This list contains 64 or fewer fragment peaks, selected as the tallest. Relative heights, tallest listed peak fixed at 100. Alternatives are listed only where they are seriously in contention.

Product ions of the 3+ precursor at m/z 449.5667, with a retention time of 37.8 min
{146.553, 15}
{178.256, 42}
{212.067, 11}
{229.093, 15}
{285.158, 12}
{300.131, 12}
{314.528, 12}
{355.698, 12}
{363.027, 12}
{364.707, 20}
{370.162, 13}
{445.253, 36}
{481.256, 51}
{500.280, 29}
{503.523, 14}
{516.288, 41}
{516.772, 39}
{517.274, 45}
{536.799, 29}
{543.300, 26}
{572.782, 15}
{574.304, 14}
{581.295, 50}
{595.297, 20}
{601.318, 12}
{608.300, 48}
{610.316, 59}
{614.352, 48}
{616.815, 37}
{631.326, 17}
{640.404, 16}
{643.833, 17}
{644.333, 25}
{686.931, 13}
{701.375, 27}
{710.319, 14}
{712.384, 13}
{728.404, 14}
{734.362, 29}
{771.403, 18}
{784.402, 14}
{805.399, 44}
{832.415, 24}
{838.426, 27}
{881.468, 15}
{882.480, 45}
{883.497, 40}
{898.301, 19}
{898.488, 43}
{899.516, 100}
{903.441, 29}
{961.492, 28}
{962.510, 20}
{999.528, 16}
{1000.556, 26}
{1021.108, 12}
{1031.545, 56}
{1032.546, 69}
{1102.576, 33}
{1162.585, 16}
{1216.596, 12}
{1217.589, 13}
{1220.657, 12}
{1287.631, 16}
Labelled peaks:
616.815,y12^2
543.300,z5
701.375,z7 +SA
832.415,z8 +M
903.441,z9 +A
1031.545,z10 +K
1102.576,z11 +A
229.093,b2 +NN
300.131,b3 +A
572.782,b11^2
608.300,b12^2 +A
445.253,c4
516.288,c5 +A
734.362,c7 +MS
805.399,c8 +A
961.492,c9 +R
481.256,c9^2
1032.546,c10 +A
516.772,c10^2
581.295,c11^2 +E
212.067,b2-NH3
517.274,c10^2+i
Ranking: {"NNAKAMSARAEAI": "99%"}
Modified residues: none | Chemical formula: C54H95N19O19S | Cleavages seen: 12 of 12 | Source protein: Large ribosomal subunit protein eL29 (RPL29, P47914) | Residues whose order the peaks leave open: none

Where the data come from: Sample origin: Homo sapiens. Experimental condition: clinical group: acute myeloid leukemia; extract: HLA-bound peptides (immunoprecipitation). These peptides were analyzed without prior protease digestion. For these spectra the fragmentation method was EThcD.